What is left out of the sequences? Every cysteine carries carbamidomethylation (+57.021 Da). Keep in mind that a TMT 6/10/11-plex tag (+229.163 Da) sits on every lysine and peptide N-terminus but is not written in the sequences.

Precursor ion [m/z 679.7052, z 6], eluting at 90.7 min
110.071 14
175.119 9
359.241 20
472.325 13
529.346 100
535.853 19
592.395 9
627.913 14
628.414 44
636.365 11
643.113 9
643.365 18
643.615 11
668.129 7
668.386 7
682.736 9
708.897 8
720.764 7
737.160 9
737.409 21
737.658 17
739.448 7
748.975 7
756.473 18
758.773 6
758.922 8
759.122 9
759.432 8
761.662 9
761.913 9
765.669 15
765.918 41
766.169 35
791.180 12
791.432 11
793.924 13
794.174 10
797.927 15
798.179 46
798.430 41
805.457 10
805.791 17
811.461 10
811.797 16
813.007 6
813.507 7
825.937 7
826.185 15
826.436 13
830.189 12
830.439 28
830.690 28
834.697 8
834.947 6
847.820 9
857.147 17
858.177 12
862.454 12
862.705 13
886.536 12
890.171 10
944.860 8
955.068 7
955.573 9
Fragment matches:
175.119 y1
359.241 y3
472.325 y4
529.346 y5
628.414 y6
756.473 y7
535.853 b6(2+)
592.395 b7(2+)
627.913 b8(2+)
748.975 b10(2+)
813.007 b12(2+)
886.536 b13(2+)
955.068 b14(2+)
682.736 b15(3+)
758.773 b17(3+)
811.461 b19(3+)
857.147 b20(3+)
890.171 b21(3+)
739.448 y7-NH3
110.071 imm(H)
811.797 b19(3+) iso1
813.507 b12(2+) iso1
955.573 b14(2+) iso1
Candidates, best first:
* ALEAVKLAIEAGFHHIDSAHVYNNEEQVGLAIR [very high]
PTMs: only the fixed ones | Molecular formula: C177[13C]8H292N48[15N]2O53 | Monoisotopic mass: 4072.1900 Da | Precursor mass error: -0.6 ppm | Matched intensity: 39% | Cleavages seen: 18 of 32 | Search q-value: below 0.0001 | Protein: Aldo-keto reductase family 1 member C2 (AKR1C2, P52895) | Observed mass: 4072.188 Da | Residues whose order the peaks leave open: A1-K6, I9-E10, A11-G12, I16-D17, S18-A19, Y22-E26, A31-I32

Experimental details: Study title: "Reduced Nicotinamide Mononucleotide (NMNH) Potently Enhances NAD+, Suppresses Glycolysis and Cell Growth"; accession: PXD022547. The sample derives from Homo sapiens. The study tests whether reduced nicotinamide mononucleotide (NMNH) raises NAD+ and NADH more strongly than NMN and how it affects glycolysis, the TCA cycle and cell growth. Proteomics of human cultured cells treated with NMNH or control used TMT sixplex labelling, so each run holds a mix of conditions, apparently split into HPLC fractions. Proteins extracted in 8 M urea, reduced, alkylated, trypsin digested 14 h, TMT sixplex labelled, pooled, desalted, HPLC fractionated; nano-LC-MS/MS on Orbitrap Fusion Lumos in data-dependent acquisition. Sample details: material: cultured cells. Digest: trypsin. Setup: Orbitrap Fusion Lumos, HCD.